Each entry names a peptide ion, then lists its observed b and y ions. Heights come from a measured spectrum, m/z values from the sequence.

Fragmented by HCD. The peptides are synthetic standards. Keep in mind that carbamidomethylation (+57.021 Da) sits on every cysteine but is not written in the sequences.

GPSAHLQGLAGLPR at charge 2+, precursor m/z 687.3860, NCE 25
242.114	4	b3+
272.172	46	y2+
442.277	19	y4+
450.210	46	b5+
513.314	24	y5+
531.314	77	y10++
563.294	66	b6+
566.833	39	y11++
610.349	18	y12++
626.398	5	y6+
658.875	26	y13++
683.420	78	y7+
691.352	53	b7+
811.478	100	y8+
861.458	17	b9+
924.562	88	y9+
932.495	17	b10+
989.516	7	b11+
1061.621	34	y10+
1102.600	42	b12+
1219.691	13	y12+

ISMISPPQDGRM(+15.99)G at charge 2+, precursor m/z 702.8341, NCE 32
201.123	23	b2+
223.075	1	y2+
332.164	30	b3+
388.671	12	y7++
436.197	16	y4+
437.198	75	y8++
445.248	5	b4+
480.714	9	y9++
532.280	5	b5+
551.224	4	y5+
679.283	4	y6+
776.336	27	y7+
873.388	100	y8+
960.420	79	y9+
1073.504	14	y10+
1204.545	3	y11+
1291.577	4	y12+

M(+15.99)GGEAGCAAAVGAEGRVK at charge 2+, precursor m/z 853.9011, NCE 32
147.113	6	y1+
205.064	29	b2+
262.086	11	b3+
391.128	27	b4+
459.304	29	y4+
462.165	17	b5+
519.187	5	b6+
588.346	20	y5+
623.322	4	y13++
658.841	11	y14++
659.383	12	y6+
679.217	6	b7+
716.405	100	y7+
750.255	4	b8+
751.873	6	y16++
780.383	9	y17++
815.473	43	y8+
821.292	9	b9+
886.510	68	y9+
892.329	8	b10+
957.548	58	y10+
991.397	4	b11+
1028.585	45	y11+
1188.615	28	y12+
1245.637	76	y13+
1316.674	41	y14+
1445.717	7	y15+

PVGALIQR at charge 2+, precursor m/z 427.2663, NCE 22
175.119	3	y1+
197.128	37	b2+
254.150	4	b3+
303.178	2	y2+
325.187	5	b4+
378.740	2	y7++
416.262	6	y3+
438.271	4	b5+
529.346	9	y4+
600.383	4	y5+
657.404	100	y6+
679.414	1	b7+
756.473	17	y7+

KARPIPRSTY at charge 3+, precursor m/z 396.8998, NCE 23
182.081	8	y1+
283.692	4	b5++
312.161	4	y5++
495.280	5	y8++
504.309	7	b9++
526.262	2	y4+
530.799	100	y9++
623.315	29	y5+
833.452	3	y7+

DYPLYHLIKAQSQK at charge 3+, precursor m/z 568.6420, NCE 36
147.113	28	y1+
275.171	4	y2+
279.098	21	b2+
345.201	10	y6++
362.203	29	y3+
376.150	2	b3+
401.743	3	y7++
490.262	17	y4+
526.814	68	y9++
561.299	59	y5+
608.346	79	y10++
664.888	46	y11++
689.394	72	y6+
713.414	100	y12++
802.478	71	y7+
915.562	70	y8+
1052.621	32	y9+
1215.684	12	y10+
1328.769	3	y11+